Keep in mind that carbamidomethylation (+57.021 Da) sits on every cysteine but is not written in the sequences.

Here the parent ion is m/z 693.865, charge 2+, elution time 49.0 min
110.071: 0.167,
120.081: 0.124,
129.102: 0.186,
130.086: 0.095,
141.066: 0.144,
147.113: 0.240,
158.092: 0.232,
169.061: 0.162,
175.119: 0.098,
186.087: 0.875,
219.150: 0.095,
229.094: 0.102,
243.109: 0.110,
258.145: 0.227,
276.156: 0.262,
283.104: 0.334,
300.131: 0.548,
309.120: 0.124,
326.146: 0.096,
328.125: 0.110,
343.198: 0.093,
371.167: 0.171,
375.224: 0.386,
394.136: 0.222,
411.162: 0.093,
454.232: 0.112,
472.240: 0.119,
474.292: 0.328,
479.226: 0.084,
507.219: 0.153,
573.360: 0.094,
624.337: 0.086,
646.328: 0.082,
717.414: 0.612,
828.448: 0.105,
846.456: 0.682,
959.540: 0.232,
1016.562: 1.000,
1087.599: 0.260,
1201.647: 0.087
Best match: ANNAGLEGSVVVEK (confidence 0.99)
Chemical formula: C58H99N17O22; Share of listed intensity explained: 81%; Backbone bonds with an ion: 11 of 13; Protein: Chaperonin GroEL (groL, A0A857DKG4); Species: Dehalobacter restrictus; Observed mass: 1385.715 Da; Order not shown by the fragments: A1-N2, G8-S9
Ions assigned: 1016.562 (y10), 186.087 (b2), 846.456 (y8), 717.414 (y7), 300.131 (b3), 375.224 (y3), 283.104 (b3-17), 474.292 (y4), 276.156 (y2), 1087.599 (y11), 147.113 (y1), 158.092 (a2), 959.540 (y9), 258.145 (y2-18), 129.102 (y1-18), 371.167 (b4), 169.061 (b2-17), 243.109 (int NAG), 828.448 (y8-18), 229.094 (int NN), 130.086 (y1-17), 573.360 (y5), 411.162 (b5-17), 343.198 (int GSVV), 1201.647 (y12)

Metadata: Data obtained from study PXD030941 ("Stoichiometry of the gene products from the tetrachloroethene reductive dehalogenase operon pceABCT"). The sample comes from Dehalobacter restrictus. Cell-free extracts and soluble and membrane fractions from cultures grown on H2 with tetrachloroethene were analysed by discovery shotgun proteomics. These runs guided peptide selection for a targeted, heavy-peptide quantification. Proteins were subjected to digestion with trypsin. The instrument in this experiment was Orbitrap Exploris 480; ions were fragmented by HCD.